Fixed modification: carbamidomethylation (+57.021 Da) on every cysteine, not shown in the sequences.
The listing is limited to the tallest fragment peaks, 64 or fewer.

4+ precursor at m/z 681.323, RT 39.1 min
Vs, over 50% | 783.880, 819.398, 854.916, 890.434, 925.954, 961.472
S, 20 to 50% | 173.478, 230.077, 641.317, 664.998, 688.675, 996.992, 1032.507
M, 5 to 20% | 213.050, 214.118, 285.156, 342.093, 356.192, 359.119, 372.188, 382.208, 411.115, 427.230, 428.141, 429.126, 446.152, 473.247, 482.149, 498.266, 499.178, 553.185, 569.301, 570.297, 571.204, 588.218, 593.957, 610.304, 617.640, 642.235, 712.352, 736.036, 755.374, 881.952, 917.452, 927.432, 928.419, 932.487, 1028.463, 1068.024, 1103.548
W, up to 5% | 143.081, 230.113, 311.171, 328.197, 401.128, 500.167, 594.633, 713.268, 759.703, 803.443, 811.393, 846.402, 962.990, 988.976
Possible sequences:
1. DNESAAAAAAAAAAGFRPNEQQHPSNR (99%)
Mods: none; Formula: C111H172N40O41; Monoisotopic mass: 2721.2604 Da; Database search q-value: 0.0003; From protein: G2/M transition checkpoint protein Sum2 (sum2, B6K0S5); Location: 256-282; Organism: Schizosaccharomyces japonicus; Stretches of unproven order: D1-N2, F16-Q22, P24-R27
Fragment assignments: 473.247 = y4 | 610.304 = y5 | 755.374 = y12^2 | 783.880 = y13^2 | 819.398 = y14^2 | 854.916 = y15^2 | 890.434 = y16^2 | 593.957 = y16^3 | 925.954 = y17^2 | 617.640 = y17^3 | 961.472 = y18^2 | 641.317 = y18^3 | 996.992 = y19^2 | 664.998 = y19^3 | 1032.507 = y20^2 | 688.675 = y20^3 | 1068.024 = y21^2 | 712.352 = y21^3 | 1103.548 = y22^2 | 736.036 = y22^3 | 759.703 = y23^3 | 230.077 = b2 | 359.119 = b3 | 446.152 = b4 | 588.218 = b6 | 846.402 = y15-17^2 | 213.050 = b2-17 | 342.093 = b3-17 | 428.141 = b4-18 | 429.126 = b4-17 | 499.178 = b5-18 | 500.167 = b5-17 | 571.204 = b6-17 | 642.235 = b7-17 | 713.268 = b8-17 | 143.081 = int(AA) | 214.118 = int(AAA) | 230.113 = int(SAA) | 285.156 = int(AAAA)

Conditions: The sample originates from Schizosaccharomyces japonicus. Sample conditions: material: vegetative cells; genotype: Pab2-TurboID fusion; treatment: bait: Pab2-TurboID proximity labeling; extract: streptavidin enrichment of biotinylated proteins. The protein sample was treated with trypsin for digestion. The instrument in this experiment was Orbitrap Fusion; ions were fragmented by HCD.